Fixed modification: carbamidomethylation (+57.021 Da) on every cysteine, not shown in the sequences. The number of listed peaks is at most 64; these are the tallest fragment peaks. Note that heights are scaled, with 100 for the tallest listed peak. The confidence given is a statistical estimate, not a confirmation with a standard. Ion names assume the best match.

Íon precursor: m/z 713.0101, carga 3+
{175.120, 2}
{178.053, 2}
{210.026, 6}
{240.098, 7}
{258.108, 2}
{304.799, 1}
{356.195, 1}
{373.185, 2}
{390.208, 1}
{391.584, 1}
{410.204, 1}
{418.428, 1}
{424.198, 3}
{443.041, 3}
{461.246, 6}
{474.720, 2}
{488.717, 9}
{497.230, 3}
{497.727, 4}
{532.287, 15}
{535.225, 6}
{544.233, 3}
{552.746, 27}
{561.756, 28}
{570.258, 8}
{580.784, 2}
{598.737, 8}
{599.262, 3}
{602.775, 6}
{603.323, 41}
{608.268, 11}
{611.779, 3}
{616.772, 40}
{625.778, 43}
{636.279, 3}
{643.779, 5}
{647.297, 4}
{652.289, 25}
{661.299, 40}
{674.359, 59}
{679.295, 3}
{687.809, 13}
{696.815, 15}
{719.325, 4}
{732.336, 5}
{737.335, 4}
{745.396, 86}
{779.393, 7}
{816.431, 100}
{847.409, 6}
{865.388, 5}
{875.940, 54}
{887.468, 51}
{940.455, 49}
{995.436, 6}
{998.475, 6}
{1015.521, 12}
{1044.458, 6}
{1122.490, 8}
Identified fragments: 175.120: y1+ | 240.098: b2-H2O+ | 258.108: b2+ | 373.185: y3-NH3+ | 390.208: y3+ | 424.198: b7-H2O++ | 461.246: y4+ | 488.717: b8-H2O++ | 497.727: b8++ | 532.287: y5+ | 552.746: b9-H2O++ | 561.756: b9++ | 603.323: y6+ | 616.772: b10-H2O++ | 625.778: b10++ | 652.289: b11-H2O++ | 661.299: b11++ | 674.359: y7+ | 687.809: b12-H2O++ | 696.815: b12++ | 719.325: b6-H2O+ | 732.336: b13++ | 737.335: b6+ | 745.396: y8+ | 816.431: y9+ | 865.388: b7+ | 875.940: y17++ | 887.468: y10+ | 940.455: y18++ | 1015.521: y11+ | 1122.490: b9+
Peptide call: EQEGHRQEQQAAAAAAASQR
Estimated probability: 0.99
Runners-up: n/a
PTMs: none | Error: +1.3 ppm | Share of listed intensity explained: 87% | Cleavages seen: 15 of 19 | Organism: Chlamydomonas reinhardtii | Precursor neutral mass: 2136.008 Da

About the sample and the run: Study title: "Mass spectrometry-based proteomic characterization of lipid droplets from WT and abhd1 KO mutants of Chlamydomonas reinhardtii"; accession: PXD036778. Sample source (organism): Chlamydomonas reinhardtii. Recorded for this sample: material: isolated lipid droplets; treatment: nitrogen starvation; genotype: abhd1-2 knockout. The protease used was trypsin. These spectra were measured on Q Exactive HF.